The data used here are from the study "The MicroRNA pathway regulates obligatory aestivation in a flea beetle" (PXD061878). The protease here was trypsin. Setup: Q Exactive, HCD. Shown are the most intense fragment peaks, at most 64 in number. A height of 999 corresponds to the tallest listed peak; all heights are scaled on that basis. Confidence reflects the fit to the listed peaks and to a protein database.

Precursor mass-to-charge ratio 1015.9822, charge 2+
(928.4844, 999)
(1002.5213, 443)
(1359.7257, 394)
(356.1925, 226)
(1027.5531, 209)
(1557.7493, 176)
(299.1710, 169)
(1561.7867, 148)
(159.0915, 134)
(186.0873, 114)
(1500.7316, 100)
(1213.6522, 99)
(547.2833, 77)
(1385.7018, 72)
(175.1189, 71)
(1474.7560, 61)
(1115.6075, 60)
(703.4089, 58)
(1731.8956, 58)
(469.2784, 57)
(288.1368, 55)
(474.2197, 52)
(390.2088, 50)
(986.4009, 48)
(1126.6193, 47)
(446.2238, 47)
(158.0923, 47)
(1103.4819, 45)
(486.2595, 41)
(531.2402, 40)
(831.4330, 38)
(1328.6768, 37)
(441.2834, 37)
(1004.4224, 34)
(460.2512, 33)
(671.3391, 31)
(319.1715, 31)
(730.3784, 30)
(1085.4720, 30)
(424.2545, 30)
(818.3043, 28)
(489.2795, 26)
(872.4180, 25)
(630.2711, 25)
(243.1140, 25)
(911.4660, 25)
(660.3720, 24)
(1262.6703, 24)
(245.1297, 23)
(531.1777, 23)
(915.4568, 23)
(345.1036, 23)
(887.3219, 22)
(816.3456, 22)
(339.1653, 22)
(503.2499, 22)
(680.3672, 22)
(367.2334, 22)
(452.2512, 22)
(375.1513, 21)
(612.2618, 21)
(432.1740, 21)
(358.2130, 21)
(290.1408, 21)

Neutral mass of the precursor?
Computed: 2029.950 Da. Method: (m/z − 1.00728) × 2.

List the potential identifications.
VGMWGN[Deamidated]GDSVVPGNISGLDR
Confidence: 99%

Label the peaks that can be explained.
mz,ion
175.1189,y1 +R
460.2512,y4 +GLD
547.2833,y5 +S
660.3720,y6 +I
831.4330,y8 +GN
928.4844,y9 +P
1027.5531,y10 +V
1126.6193,y11 +V
1213.6522,y12 +S
1328.6768,y13 +D
1385.7018,y14 +G
1500.7316,y15 +N[Deamidated]
1557.7493,y16 +G
872.4180,y17++ +W
288.1368,b3 +VGM
474.2197,b4 +W
531.2402,b5 +G
1004.4224,b10
1103.4819,b11 +V
158.0923,y1-NH3
911.4660,y9-NH3
986.4009,b10-H2O
1085.4720,b11-H2O
446.2238,a4
345.1036,GN[Deamidated]GD internal
375.1513,GMW internal
159.0915,immonium W

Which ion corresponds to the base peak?
The signal at m/z 928.4844 corresponds to y9, namely the last 9 residues (PGNISGLDR), charge 1+.

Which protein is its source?
Malic enzyme (PSYICH_LOCUS2304, A0A9P0CJJ4), residues 69 to 88.

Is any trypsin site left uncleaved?
Missed cleavages: none.